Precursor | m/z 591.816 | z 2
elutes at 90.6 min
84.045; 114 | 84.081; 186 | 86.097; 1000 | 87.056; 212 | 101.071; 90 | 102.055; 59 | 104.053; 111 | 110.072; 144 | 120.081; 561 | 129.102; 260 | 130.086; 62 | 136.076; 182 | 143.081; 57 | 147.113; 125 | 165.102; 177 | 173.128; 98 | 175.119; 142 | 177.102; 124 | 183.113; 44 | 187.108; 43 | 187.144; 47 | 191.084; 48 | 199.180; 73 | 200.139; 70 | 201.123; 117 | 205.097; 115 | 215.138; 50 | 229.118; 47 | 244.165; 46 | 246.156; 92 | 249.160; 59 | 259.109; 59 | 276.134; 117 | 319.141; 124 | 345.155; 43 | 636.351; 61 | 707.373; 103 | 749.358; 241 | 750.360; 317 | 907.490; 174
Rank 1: FQSIAGLSTMK
Certainty: 90%
Molecular formula: C52H87N13O16S; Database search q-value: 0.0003; From protein: Structural maintenance of chromosomes protein 6 (SMC6, Q96SB8); Protein's organism: Homo sapiens; Neutral mass: 1181.617 Da
Annotated peaks:
y1	147.113
y7	707.373
y9	907.490
b2	276.134
y1-H2O	129.102
y1-NH3	130.086
b2-NH3	259.109
b3-H2O	345.155
int SI-CO	173.128
int SI-H2O	183.113
int SI	201.123
immonium Q-NH3	84.045
immonium K-NH3	84.081
immonium L/I	86.097
immonium Q	101.071
immonium M	104.053
immonium F	120.081

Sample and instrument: Organisms in this study: Homo sapiens and Mus musculus. The digest was prepared with trypsin. The instrument in this experiment was Q Exactive.